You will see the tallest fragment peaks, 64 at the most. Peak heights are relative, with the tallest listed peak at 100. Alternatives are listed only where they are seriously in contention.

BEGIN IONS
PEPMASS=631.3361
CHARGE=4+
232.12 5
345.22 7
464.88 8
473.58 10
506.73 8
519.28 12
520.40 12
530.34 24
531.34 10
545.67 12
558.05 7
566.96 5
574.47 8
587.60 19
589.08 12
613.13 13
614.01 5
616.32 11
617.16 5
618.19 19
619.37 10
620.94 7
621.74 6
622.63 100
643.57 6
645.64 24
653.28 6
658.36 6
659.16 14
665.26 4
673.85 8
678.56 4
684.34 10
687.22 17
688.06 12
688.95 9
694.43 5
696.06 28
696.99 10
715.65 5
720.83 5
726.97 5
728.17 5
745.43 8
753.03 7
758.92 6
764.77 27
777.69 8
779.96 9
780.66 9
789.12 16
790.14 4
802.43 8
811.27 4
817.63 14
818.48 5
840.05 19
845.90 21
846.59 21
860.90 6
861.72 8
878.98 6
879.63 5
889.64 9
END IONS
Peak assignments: 232.12 y2+, 345.22 y3+, 530.34 y5+, 658.36 y6+, 745.43 y7+, 802.43 y8+, 673.85 y13++, 589.08 b11++, 645.64 b12++, 696.06 b13++, 789.12 b14++, 817.63 b15++, 622.63 b18+++, 684.34 b20+++, 779.96 b14-H2O++, 889.64 b17++ or y9+, 531.34 y5+ isotope
What it could be:
#1 HAVLLTNRGDVLTWGSGSQGQLGR (99%)
Chemical formula: C108H176N36O34
Error: +0.1 ppm
Backbone bonds with an ion: 12 of 23
From protein: RCC1-like domain-containing protein (CHLRE_12g498450v5, A8JGJ7)
Species: Chlamydomonas reinhardtii
Precursor neutral mass: 2521.315 Da

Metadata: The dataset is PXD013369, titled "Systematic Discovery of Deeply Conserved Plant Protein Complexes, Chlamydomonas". Sample source (organism): Chlamydomonas reinhardtii. Sample conditions: run type: fraction series; strain: UTEX 2337 (cell wall-less); material: whole cells; extract: nuclear extract (CelLytic PN kit); method: size exclusion fractionation (BioSep-SEC-s4000), Orbitrap Fusion; fraction: 27. Protein digestion was performed with trypsin. Expect fragment mass errors of up to 0.5 m/z.